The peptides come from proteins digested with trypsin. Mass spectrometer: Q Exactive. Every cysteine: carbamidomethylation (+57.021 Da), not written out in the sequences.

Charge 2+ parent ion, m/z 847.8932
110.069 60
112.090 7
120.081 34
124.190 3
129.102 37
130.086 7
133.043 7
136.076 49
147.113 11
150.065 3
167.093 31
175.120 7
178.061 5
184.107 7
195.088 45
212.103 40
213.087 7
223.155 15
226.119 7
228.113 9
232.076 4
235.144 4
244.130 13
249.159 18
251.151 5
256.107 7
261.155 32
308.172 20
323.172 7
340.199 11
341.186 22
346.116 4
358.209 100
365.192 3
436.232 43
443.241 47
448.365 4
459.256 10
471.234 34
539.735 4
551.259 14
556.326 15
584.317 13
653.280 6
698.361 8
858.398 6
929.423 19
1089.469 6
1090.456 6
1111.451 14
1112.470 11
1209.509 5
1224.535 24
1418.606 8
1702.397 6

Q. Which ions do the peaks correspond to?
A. y1 at 147.113, y2 at 261.155, y3 at 358.209, y4 at 459.256, y9 at 1111.451, y10 at 1224.535, y12 at 1418.606, b4 at 471.234, b5 at 584.317, b6 at 698.361, b7 at 858.398, b8 at 929.423, b9 at 1089.469, y1-18 at 129.102, y1-17 at 130.086, y2-17 at 244.130, y3-18 at 340.199, y3-17 at 341.186, a2 at 249.159, a4 at 443.241, a5 at 556.326, GH-28 internal at 167.093, PN-28 internal at 184.107, GH internal at 195.088, PN internal at 212.103, HI-28 internal at 223.155, CA internal at 232.076, HI internal at 251.151, LGH internal at 308.172, NCA internal at 346.116, HIN internal at 365.192, immonium H at 110.069, immonium F at 120.081, immonium C(cam) at 133.043, immonium Y at 136.076

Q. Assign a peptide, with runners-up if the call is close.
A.
* YLGHINCACFTPNK, probability 99%

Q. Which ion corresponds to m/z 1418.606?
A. m/z 1418.606 is assigned as y12, that is, the last 12 residues (GHINCACFTPNK), charge 1+.

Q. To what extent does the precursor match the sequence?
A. That is an error of +0.8 ppm, since the calculated m/z is 847.8925.

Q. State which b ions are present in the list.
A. b4, b5, b6, b7, b8 and b9.

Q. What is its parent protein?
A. (R)-2-hydroxyglutaryl-CoA dehydratase subunit beta (TPE_0431, S5ZK33, Treponema pedis), residues 331 to 344.